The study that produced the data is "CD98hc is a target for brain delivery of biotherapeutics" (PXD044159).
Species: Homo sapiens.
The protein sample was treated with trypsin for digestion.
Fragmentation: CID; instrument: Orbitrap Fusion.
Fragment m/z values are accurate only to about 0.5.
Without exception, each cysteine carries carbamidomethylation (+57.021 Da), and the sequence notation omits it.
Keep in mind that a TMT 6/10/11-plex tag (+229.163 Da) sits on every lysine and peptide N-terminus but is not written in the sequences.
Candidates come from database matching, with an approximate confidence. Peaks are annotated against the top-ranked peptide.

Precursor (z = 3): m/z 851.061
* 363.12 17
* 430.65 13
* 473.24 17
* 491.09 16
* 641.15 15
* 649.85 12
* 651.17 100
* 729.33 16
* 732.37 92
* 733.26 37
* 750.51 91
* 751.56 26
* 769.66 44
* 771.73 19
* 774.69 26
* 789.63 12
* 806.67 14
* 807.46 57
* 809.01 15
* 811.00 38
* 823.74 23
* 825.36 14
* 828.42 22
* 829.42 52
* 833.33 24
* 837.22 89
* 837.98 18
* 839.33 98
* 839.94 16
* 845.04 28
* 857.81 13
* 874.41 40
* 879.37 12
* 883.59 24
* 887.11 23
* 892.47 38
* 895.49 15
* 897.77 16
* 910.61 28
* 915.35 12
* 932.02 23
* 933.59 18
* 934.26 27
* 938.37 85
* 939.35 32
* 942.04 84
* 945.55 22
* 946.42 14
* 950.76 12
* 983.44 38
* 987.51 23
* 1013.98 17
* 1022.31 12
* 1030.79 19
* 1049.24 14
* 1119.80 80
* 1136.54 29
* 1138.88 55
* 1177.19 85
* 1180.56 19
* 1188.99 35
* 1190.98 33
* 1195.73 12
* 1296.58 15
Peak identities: 363.12 y3 +STR; 491.09 y4 +Q; 651.17 y5 +C; 837.22 y7 +SV; 938.37 y8 +T; 910.61 y15^2; 732.37 b5; 829.42 b6 +P; 1136.54 b8 +CF; 1296.58 b9 +C; 807.46 b12^2 +FGI; 857.81 b13^2 +T; 1138.88 b18^2; 1188.99 b19^2 +T; 473.24 y4-H2O; 892.47 b14-H2O^2; 942.04 b15-H2O^2; 750.51 y6 or b11^2; 845.04 precursor-H2O^3; 733.26 b5 isotope; 939.35 y8 isotope
Best candidate: SAACLPCFCFGITSVCQSTR
Conf.: secure, 99%
Chemical formula: C104[13C]4H172N29[15N]O33S4; Calculated monoisotopic mass: 2550.1690 Da; Matched intensity: 48%; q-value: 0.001; From protein: Basement membrane-specific heparan sulfate proteoglycan core protein (HSPG2, P98160); Protein positions: 515-534; Protein's organism: Homo sapiens; Order not shown by the fragments: S1-L5, C7-F8, F10-I12, S14-V15